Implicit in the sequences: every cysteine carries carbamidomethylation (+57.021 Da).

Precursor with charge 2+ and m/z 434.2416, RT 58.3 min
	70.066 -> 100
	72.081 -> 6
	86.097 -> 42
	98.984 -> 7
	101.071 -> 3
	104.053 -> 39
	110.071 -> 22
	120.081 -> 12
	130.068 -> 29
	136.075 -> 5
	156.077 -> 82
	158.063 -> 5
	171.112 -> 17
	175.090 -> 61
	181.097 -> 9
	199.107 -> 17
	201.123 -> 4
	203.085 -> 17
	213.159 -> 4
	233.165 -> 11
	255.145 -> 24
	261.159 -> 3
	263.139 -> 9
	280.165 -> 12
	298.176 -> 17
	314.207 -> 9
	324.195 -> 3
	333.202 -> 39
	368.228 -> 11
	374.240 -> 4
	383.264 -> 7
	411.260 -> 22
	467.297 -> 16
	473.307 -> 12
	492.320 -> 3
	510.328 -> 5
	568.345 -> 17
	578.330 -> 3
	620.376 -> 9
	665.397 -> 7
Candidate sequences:
  MAPTVLVH	99%
PTMs: none; Monoisotopic mass: 866.4684 Da; Explained intensity: 83%; Bonds covered: 6 of 7; Protein match: BCL-6 corepressor (BCOR, Q6W2J9); Position in protein: 461-468; Taxon: Homo sapiens; Order not shown by the fragments: M1-A2
Annotated peaks:
70.066  P immonium
156.077  y1
175.090  a2
86.097  L/I immonium
333.202  y6^2
104.053  M immonium
255.145  y2
110.071  H immonium
411.260  int PTVL
568.345  y5
171.112  int PT-28
203.085  b2
298.176  int PTV
199.107  int PT
467.297  y4
280.165  int PTV-18
368.228  y3
314.207  int TVL
181.097  int PT-18
665.397  y6
72.081  V immonium
510.328  int PTVLV
201.123  int TV
213.159  int VL
324.195  y6-18^2

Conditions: This sample is of Homo sapiens origin. Sample conditions: material: cultured cells; fraction: HILIC fraction 5. For these spectra the fragmentation method was HCD.